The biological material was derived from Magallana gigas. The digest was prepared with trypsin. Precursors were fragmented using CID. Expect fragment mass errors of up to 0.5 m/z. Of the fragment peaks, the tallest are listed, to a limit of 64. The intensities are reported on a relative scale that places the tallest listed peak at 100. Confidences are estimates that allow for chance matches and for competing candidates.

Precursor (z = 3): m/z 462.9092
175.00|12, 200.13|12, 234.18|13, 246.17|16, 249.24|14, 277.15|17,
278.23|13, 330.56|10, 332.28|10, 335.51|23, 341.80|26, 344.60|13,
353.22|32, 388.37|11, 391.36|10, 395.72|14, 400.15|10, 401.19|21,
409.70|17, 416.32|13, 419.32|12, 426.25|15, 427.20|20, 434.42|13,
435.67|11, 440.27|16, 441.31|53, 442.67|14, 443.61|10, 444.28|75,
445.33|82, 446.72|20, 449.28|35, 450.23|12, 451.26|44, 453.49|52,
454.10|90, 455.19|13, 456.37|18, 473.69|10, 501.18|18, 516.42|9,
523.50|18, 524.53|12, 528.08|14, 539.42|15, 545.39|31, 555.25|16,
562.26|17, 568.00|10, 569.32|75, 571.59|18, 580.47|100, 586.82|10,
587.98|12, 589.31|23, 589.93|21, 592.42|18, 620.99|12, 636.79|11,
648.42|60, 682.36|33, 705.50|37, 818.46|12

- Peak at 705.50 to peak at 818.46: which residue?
  The interval measures 112.96 and matches leucine or isoleucine (L/I), residue mass 113.08.

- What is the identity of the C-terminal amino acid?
  Lysine, written K.

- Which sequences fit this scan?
  NLKGYELQYMK
Estimated probability: 0.99
Also possible: none

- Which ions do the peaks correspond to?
  580.47 = y9^2; 569.32 = y4; 441.31 = y3; 705.50 = b6; 682.36 = y5; 353.22 = b6^2; 341.80 = y5^2; 409.70 = b7^2; 555.25 = b9^2; 200.13 = a2; 620.99 = b10^2; 818.46 = b7; 516.42 = y8^2

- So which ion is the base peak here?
  The identity of the m/z 580.47 peak is y9^2: the last 9 residues (KGYELQYMK), charge 2+.

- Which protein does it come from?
  Sortilin-related receptor (CGI_10011205, K1QXA9), residues 1924 to 1934; it is shared, with other genes numbering 1.